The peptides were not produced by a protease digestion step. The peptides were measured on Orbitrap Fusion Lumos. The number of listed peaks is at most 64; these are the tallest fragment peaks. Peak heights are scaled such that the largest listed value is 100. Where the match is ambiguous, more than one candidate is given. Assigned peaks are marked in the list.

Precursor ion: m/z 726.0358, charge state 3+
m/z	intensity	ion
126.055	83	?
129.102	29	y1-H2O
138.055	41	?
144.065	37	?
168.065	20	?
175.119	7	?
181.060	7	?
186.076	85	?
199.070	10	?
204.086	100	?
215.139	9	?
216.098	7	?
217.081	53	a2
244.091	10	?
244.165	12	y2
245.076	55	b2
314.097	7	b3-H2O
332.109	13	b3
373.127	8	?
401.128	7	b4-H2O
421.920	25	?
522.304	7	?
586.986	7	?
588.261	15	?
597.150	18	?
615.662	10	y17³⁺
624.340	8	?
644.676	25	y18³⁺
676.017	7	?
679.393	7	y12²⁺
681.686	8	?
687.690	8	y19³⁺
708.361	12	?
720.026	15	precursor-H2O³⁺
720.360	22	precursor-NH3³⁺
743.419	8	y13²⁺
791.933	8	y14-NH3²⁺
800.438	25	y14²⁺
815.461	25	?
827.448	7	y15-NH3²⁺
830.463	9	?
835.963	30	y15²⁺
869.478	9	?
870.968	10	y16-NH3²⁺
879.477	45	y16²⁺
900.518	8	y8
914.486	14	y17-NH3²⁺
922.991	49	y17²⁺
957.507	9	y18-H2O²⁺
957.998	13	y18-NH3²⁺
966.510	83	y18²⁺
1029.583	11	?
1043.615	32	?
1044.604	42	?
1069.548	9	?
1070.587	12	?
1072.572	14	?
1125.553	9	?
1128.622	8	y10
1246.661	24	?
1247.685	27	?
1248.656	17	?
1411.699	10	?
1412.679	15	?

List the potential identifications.
DESSSANQTKVEETAKRAPK
Assignment confidence: almost certain
Other candidates: n/a